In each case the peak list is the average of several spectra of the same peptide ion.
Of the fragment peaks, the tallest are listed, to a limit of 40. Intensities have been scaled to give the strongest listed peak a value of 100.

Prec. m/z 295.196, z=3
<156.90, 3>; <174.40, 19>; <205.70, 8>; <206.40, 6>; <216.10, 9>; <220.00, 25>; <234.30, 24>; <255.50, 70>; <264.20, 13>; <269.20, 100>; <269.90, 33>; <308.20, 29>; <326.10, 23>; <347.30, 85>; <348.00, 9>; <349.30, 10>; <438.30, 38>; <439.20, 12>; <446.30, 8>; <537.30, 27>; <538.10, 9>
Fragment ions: 234.30 = y2, 347.30 = y3, 174.40 = y3^2+, 446.30 = y4, 438.30 = b4, 220.00 = b4^2+, 537.30 = b5, 269.20 = b5^2+, 326.10 = b6^2+, 216.10 = y2-H2O, 349.30 = b3-H2O, 439.20 = b4 isotope
Likeliest peptide: LRPAVLSK
Posterior probability: 98%
Modified residues: none
Backbone bonds with an ion: 3 of 7
Protein: tRNA pseudouridine synthase A (truA, P07649)
Position in protein: 127-134
Order taken from the database: L1-A4, S7-K8

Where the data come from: Sample species: Escherichia coli. Precursor fragmentation: CID. Fragment tolerance: 0.5 m/z.